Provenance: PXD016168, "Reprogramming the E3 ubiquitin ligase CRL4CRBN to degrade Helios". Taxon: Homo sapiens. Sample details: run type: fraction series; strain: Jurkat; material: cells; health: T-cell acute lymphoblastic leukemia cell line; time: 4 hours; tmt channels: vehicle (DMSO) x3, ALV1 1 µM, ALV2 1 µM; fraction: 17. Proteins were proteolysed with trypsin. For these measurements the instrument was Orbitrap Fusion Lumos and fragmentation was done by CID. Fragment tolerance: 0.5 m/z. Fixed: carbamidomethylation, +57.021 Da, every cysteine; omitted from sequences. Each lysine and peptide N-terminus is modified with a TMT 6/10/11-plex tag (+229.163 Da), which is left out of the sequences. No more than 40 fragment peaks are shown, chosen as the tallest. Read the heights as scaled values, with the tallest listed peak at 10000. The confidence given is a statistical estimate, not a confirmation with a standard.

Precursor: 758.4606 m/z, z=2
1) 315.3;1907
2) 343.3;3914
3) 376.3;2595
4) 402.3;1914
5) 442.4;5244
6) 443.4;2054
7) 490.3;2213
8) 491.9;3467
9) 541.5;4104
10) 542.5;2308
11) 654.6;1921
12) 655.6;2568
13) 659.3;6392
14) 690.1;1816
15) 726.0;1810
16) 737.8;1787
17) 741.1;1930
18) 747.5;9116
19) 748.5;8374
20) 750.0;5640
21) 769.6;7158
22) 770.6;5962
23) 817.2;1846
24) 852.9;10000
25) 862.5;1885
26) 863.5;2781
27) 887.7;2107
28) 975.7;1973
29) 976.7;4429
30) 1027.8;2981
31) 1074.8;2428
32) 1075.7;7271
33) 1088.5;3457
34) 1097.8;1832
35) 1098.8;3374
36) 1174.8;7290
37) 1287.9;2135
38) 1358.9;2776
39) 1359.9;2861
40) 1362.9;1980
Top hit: LVVIDSVAAPFR
Probability: 99%
Close rivals: none in contention
Formula: C68[13C]4H119N16[15N]O18
Theoretical neutral mass: 1514.9024 Da
Precursor error: +2.8 ppm
Matched intensity: 32%
Backbone bonds with an ion: 7 of 11
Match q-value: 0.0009
Source protein: DNA repair protein XRCC3 (XRCC3, O43542)
Position in protein: 209-220
Neutral mass: 1514.907 Da
Order not fixed by the main ion series: S6-A8, P10-R12
Fragment matches:
1) 315.3;1907 <a1>
2) 343.3;3914 <b1>
3) 376.3;2595 <none>
4) 402.3;1914 <y3-17>
5) 442.4;5244 <b2>
6) 443.4;2054 <b2+i>
7) 490.3;2213 <y4>
8) 491.9;3467 <none>
9) 541.5;4104 <b3>
10) 542.5;2308 <none>
11) 654.6;1921 <b4>
12) 655.6;2568 <none>
13) 659.3;6392 <none>
14) 690.1;1816 <none>
15) 726.0;1810 <none>
16) 737.8;1787 <none>
17) 741.1;1930 <none>
18) 747.5;9116 <y7>
19) 748.5;8374 <none>
20) 750.0;5640 <none>
21) 769.6;7158 <b5>
22) 770.6;5962 <none>
23) 817.2;1846 <none>
24) 852.9;10000 <none>
25) 862.5;1885 <y8>
26) 863.5;2781 <none>
27) 887.7;2107 <none>
28) 975.7;1973 <y9>
29) 976.7;4429 <none>
30) 1027.8;2981 <none>
31) 1074.8;2428 <y10>
32) 1075.7;7271 <none>
33) 1088.5;3457 <none>
34) 1097.8;1832 <b9>
35) 1098.8;3374 <none>
36) 1174.8;7290 <none>
37) 1287.9;2135 <none>
38) 1358.9;2776 <none>
39) 1359.9;2861 <none>
40) 1362.9;1980 <none>